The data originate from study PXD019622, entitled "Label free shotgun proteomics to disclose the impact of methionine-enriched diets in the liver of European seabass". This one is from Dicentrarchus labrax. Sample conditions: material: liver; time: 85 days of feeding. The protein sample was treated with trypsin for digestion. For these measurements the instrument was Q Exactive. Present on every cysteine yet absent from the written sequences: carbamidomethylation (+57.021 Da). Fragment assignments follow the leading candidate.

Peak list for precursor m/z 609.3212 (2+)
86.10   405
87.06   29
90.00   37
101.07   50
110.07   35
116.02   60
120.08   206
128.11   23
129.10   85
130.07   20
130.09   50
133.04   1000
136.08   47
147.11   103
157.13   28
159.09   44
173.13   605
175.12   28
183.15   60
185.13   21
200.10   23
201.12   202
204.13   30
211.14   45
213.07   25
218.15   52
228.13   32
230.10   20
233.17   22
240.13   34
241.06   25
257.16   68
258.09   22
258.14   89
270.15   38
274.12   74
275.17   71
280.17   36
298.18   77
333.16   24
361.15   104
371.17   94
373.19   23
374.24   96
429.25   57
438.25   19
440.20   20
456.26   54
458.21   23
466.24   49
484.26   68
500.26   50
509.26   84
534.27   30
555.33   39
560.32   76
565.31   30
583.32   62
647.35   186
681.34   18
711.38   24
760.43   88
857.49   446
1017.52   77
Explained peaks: 86.10: imm. L/I, 101.07: imm. Q, 129.10: y1-H2O, 130.09: y1-NH3, 133.04: imm. C(cam), 147.11: y1, 159.09: imm. W, 173.13: a2, 183.15: internal-PL-CO, 201.12: b2, 211.14: internal-PL, 228.13: internal-VQ, 230.10: internal-CP-CO, 257.16: y2-H2O, 258.09: internal-CP, 258.14: y2-NH3, 274.12: internal-SW, 275.17: y2, 280.17: internal-PLS-H2O, 298.18: internal-PLS, 333.16: a3, 361.15: b3, 371.17: internal-LCP, 373.19: internal-SWV, 374.24: y3, 429.25: y7++, 440.20: b4-H2O, 458.21: b4, 484.26: internal-LCPL, 500.26: y8-H2O++, 509.26: y8++, 560.32: y4, 583.32: internal-PLSWV, 647.35: y5, 711.38: internal-PLSWVQ, 760.43: y6, 857.49: y7, 1017.52: y8
Top hit: SLCPLSWVQK (near certain)
Formula: C55H88N14O15S
Calculated mass: 1216.6274 Da
Precursor mass error: +0.3 ppm
Protein's organism: Dicentrarchus labrax
Neutral mass: 1216.628 Da
Order not fixed by the main ion series: S1-L2